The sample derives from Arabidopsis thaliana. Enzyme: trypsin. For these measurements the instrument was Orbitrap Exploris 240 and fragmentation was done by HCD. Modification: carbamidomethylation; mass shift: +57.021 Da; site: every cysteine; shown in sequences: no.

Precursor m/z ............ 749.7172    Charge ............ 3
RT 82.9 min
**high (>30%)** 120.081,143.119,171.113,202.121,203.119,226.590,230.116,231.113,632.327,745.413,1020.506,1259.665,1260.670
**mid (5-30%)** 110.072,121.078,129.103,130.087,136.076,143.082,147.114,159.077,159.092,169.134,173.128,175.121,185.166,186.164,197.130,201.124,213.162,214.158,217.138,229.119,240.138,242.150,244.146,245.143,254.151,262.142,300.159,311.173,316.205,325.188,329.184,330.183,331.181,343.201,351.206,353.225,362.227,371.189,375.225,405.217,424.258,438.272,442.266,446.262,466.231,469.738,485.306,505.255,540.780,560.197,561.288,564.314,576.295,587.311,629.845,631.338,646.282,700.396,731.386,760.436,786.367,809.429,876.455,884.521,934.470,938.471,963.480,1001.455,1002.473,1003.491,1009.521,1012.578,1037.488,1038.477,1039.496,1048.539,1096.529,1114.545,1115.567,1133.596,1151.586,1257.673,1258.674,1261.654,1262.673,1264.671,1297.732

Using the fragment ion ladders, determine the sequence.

Since the precursor at m/z 749.7172 has charge 3+, its neutral mass is 2246.130 Da.

Stepping through the y ions from the C-terminus, beginning from water plus a proton (19.018):
y1 147.114: +128.096 = K
y2 262.142: +115.028 = D
y3 375.225: +113.083 = L/I
y4 446.262: +71.037 = A
y5 561.288: +115.026 = D
y6 632.327: +71.039 = A
y7 745.413: +113.086 = L/I
y8 876.455: +131.042 = M
y9 963.480: +87.025 = S
y10 1020.506: +57.026 = G
y11 1133.596: +113.090 = L/I
Step from the last y ion to MH+: 1113.54 = a stretch of undetermined residues

The b series goes from the N-terminus, and its starting value is a proton (1.007):
b2 171.113: +170.106 = a gap (could be A + V, or G + L/I, in either order)
b3 242.150: +71.037 = A
b4 329.184: +87.034 = S
b5 442.266: +113.082 = L/I
b(n) 1001.455: +559.189 = a stretch of undetermined residues
b(n) 1114.545: +113.090 = L/I

Reading, N- to C-terminus: (170.106 Da)ASL(559.189 Da)LLGSMLADALDK (unresolved stretches are given as masses). Leu and Ile weigh the same, so both are written L.

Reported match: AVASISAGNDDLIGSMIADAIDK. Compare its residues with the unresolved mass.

170.106: AV, 170.106 by calculation
559.189: SAGNDD, 559.187 by calculation
Calculated mass 2246.110 Da; observed 2246.130 Da.

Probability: 99%
What each peak is: {"y1-18": 129.103, "y1-17": 130.087, "a2": 143.119, "y1": 147.114, "b2": 171.113, "a3": 214.158, "b3": 242.150, "y2": 262.142, "internal IAD": 300.159, "b4-18": 311.173, "b4": 329.184, "y3": 375.225, "b5-18": 424.258, "b5": 442.266, "y4": 446.262, "y5": 561.288, "y6": 632.327, "y7": 745.413, "y8": 876.455, "y9": 963.480, "b11": 1001.455, "y20(2+)": 1003.491, "y10": 1020.506, "b12-18": 1096.529, "b12": 1114.545, "y11-18": 1115.567, "y11": 1133.596}
Likely co-fragmented peptide: RPQEVGAAEAAALPVAGLTALQALTNPAGLK, 4+, precursor 750.42. Ions: y5 485.306, y7 700.396, b8 809.429, y9 884.521, b9 938.471, y10 1012.578, b12 1151.586, b13 1264.671